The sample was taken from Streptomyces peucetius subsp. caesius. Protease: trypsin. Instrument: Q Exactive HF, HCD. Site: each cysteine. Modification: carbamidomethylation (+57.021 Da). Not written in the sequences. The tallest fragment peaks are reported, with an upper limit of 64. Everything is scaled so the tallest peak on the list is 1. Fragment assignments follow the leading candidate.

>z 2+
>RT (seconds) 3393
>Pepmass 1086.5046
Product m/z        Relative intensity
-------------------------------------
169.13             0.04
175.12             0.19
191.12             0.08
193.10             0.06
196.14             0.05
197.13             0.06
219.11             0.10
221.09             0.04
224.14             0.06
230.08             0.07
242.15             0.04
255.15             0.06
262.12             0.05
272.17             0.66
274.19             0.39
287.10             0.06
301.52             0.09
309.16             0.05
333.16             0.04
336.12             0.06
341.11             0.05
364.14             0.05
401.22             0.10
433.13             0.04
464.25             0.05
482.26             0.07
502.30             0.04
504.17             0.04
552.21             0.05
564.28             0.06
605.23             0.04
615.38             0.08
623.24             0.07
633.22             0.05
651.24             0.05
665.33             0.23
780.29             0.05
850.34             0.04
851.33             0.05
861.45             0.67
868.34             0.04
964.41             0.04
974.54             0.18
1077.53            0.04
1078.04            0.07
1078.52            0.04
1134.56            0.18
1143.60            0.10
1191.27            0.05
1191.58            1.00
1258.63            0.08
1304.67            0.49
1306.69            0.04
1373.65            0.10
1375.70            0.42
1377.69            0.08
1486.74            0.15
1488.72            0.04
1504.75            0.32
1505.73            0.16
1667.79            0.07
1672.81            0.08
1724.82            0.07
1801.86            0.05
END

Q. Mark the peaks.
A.
m/z 175.12: y1 +R
m/z 272.17: y2 +P
m/z 401.22: y3 +E
m/z 564.28: y4 +Y
m/z 665.33: y5 +T
m/z 861.45: y7 +PV
m/z 974.54: y8 +L
m/z 1134.56: y9 +C
m/z 1191.58: y10 +G
m/z 1304.67: y11 +L
m/z 1375.70: y12 +A
m/z 1504.75: y13 +E
m/z 1724.82: y15 +GY
m/z 219.11: b2 +AF
m/z 333.16: b3 +N
m/z 255.15: y2-NH3
m/z 1486.74: y13-H2O
m/z 651.24: b6-NH3
m/z 850.34: b8-H2O
m/z 851.33: b8-NH3
m/z 964.41: b9-NH3
m/z 191.12: a2
m/z 169.13: internal PV-CO
m/z 193.10: internal GY-CO
m/z 197.13: internal PV
m/z 221.09: internal GY
m/z 230.08: internal ND
m/z 242.15: internal ALG
m/z 262.12: internal FN
m/z 287.10: internal NDG
m/z 336.12: internal DGY

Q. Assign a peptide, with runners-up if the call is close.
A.
- AFNDGYEALGCLPVTYEPR	very strong, 99%

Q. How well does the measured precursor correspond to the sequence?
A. By calculation the m/z is 1086.5070, which means an error of -2.2 ppm.

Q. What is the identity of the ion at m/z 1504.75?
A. The peak at m/z 1504.75 is assigned to y13, which represents the last 13 residues (EALGCLPVTYEPR), charge 1+.